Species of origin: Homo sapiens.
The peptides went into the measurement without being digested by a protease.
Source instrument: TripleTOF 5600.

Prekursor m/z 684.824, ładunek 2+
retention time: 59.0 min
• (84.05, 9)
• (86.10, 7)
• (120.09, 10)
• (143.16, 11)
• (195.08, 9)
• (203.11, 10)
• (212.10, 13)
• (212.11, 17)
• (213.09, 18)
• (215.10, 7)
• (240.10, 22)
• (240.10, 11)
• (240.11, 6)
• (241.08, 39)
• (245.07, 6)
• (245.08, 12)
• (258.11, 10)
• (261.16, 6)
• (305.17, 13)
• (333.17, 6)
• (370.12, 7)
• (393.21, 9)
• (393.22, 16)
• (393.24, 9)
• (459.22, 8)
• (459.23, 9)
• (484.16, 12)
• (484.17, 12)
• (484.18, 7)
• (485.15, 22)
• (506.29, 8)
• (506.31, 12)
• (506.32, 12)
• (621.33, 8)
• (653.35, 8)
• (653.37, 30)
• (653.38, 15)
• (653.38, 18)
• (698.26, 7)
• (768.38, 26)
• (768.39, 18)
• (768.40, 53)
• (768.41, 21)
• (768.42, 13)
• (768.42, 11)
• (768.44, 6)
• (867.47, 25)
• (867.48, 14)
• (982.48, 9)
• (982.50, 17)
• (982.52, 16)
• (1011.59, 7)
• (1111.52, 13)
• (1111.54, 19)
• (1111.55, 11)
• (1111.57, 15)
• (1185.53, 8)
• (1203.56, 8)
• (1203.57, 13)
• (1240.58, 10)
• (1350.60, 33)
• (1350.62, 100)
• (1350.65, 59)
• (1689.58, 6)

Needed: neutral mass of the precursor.
Using (m/z − 1.00728) × 2, the mass is 1367.633 Da.

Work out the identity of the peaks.
y3 at 393.22; y4 at 506.31; y5 at 653.38; y6 at 768.41; y7 at 867.47; y8 at 982.50; y9 at 1111.54; y10 at 1240.58; b2 at 258.11; b10 at 1203.57; y2-17 at 305.17; b2-18 at 240.10; b2-17 at 241.08; b3-17 at 370.12; b4-18 at 484.17; b4-17 at 485.15; b6-18 at 698.26

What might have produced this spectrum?
* QEEDVDFLARF, 0.99